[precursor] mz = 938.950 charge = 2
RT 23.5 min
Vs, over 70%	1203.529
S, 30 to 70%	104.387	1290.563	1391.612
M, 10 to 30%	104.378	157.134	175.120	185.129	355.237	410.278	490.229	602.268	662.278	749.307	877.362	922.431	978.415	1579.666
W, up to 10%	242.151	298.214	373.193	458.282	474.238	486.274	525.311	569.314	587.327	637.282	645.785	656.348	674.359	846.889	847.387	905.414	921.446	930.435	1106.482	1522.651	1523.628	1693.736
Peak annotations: 157.134 (a2), 185.129 (b2), 298.214 (b3), 355.237 (b4), 458.282 (a5), 486.274 (b5), 490.229 (y4), 569.314 (b6-H2O), 587.327 (b6), 602.268 (y11 2+), 645.785 (y12 2+), 656.348 (b7-H2O), 662.278 (y6), 674.359 (b7), 749.307 (y7), 846.889 (y16 2+), 847.387 (y16 2+ 13C), 877.362 (y8), 930.435 (prec-NH3 2+), 978.415 (y9), 1106.482 (y10), 1203.529 (y11), 1290.563 (y12), 1391.612 (y13), 1522.651 (y14), 1579.666 (y15)
Putative peptide: ALLGMTSPQTQSGDREDA
Posterior probability: 0.99
Mods: none; Chemical formula: C75H125N23O31S; Intensity explained: 71%; Cleavages seen: 12 of 17; Observed mass: 1875.885 Da; Order not fixed by the main ion series: A1-L2, G13-D14, R15-A18

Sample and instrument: Species listed for the study: Nitratidesulfovibrio vulgaris str. Hildenborough and Methanococcus maripaludis S2. Sample details: material: whole cells; medium: CCMA medium, anaerobic, 37 °C; time: stationary phase. Enzymatic digestion was performed using trypsin. Acquired on Orbitrap Exploris 480 with HCD.